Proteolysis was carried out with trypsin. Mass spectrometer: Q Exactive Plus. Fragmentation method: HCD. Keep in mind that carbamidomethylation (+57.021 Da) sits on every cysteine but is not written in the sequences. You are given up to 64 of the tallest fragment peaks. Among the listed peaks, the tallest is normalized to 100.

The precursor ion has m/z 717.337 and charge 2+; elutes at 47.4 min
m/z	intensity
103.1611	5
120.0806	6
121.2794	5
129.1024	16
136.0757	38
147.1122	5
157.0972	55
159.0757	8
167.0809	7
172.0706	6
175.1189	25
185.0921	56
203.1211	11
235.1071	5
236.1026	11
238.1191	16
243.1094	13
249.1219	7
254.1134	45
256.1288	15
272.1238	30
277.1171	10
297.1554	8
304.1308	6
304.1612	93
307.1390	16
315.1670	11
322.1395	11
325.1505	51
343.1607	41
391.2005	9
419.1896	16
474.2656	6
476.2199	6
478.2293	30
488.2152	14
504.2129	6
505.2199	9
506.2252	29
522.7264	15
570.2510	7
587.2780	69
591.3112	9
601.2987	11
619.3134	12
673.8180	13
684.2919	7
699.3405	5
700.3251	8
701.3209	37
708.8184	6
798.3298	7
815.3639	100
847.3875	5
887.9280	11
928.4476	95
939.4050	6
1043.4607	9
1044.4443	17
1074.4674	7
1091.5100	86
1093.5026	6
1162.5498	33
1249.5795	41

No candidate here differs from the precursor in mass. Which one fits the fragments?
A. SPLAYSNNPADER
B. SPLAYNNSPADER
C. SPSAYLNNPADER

Option C. Number of matched b and y ions: 11 for A, 8 for B and 17 for C.

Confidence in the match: 0.99
Annotated peaks:
136.0757: imm. Y
157.0972: a2+
159.0757: internal SA
167.0809: b2-H2O+
175.1189: y1+
185.0921: b2+
235.1071: internal AY
238.1191: internal PSA-H2O
254.1134: b3-H2O+
256.1288: internal PSA
272.1238: b3+
304.1308: internal SAY-H2O
304.1612: y2+
315.1670: a4+
322.1395: internal SAY
325.1505: b4-H2O+
343.1607: b4+
391.2005: internal YLN
419.1896: y3+
478.2293: a5+
488.2152: b5-H2O+
506.2252: b5+
570.2510: y5-NH3+
587.2780: y5+
591.3112: a6+
601.2987: b6-H2O+
619.3134: b6+
673.8180: y12++
684.2919: y6-NH3+
701.3209: y6+
708.8184: p-NH3++
798.3298: y7-NH3+
815.3639: y7+
847.3875: b8+
928.4476: y8+
1091.5100: y9+
1162.5498: y10+
1249.5795: y11+